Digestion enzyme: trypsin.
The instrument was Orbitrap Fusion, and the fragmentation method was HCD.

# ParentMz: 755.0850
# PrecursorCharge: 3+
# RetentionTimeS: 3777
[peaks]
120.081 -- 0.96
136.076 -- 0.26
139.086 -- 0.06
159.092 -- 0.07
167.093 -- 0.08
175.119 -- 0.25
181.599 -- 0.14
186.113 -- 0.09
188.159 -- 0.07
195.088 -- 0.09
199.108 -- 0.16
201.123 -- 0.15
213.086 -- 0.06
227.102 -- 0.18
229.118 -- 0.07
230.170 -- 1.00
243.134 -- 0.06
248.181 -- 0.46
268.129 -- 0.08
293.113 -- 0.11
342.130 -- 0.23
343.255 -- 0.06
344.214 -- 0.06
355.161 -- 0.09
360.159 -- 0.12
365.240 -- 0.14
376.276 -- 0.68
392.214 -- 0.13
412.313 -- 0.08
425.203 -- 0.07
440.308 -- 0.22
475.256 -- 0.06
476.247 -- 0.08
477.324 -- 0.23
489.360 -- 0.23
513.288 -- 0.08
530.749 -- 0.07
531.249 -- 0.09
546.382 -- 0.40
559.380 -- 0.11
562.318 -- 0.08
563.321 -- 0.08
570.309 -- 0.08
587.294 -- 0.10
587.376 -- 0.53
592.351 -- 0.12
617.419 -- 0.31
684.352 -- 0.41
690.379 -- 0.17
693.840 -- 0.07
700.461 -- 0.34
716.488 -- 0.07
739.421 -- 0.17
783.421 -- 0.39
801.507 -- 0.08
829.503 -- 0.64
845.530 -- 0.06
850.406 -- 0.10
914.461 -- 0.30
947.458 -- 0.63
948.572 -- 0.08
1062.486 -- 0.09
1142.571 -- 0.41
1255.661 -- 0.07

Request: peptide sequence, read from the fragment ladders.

A precursor at m/z 755.0850 with charge 3+ means a neutral mass of 2262.233 Da.

For the y series, read from the C-terminus and start from water plus a proton (19.018):
y1 376.276: +357.258 = K(+229.16)
y2 489.360: +113.084 = L/I
y3 546.382: +57.022 = G
y4 617.419: +71.037 = A
y5 716.488: +99.069 = V
y6 845.530: +129.042 = E
The gap from the last y ion to the whole peptide (MH+) is 1417.71, which corresponds to a stretch that the mass alone does not identify

The b series goes from the N-terminus, and its starting value is a proton (1.007):
b(n) 513.288: +512.281 = a gap (could be P + W, after taking off the terminal +229.16, in either order)
b(n) 570.309: +57.021 = G
b(n) 684.352: +114.043 = N
b(n) 783.421: +99.069 = V
b(n) 914.461: +131.040 = M
b(n) 1142.571: +228.110 = a gap (could be D + L/I, or E + V, or M + P, in either order)
b(n) 1255.661: +113.090 = L/I

Between the cleavages of b 1255.661 and y 845.530, by the precursor mass: 163.06 = Y

Putting the steps together: <gap 512.281>GNVM<gap 228.110>LYEVAGLK(tmt). This is not a full sequence. Each L may be isoleucine.

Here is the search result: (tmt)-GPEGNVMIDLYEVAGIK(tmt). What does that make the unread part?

(tmt)-GPE weighs 512.280, for the gap of 512.281.
ID weighs 228.111, for the gap of 228.110.
Peptide mass: 2262.234 Da (calculated).

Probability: 99%
Fragment assignments: {"230.170": "tag ion", "376.276": "y1", "1142.571": "b9", "684.352": "b5", "546.382": "y3", "783.421": "b6", "617.419": "y4", "914.461": "b7", "136.076": "imm Y", "489.360": "y2", "360.159": "internal MID", "513.288": "b3", "570.309": "b4", "716.488": "y5", "1255.661": "b10", "845.530": "y6"}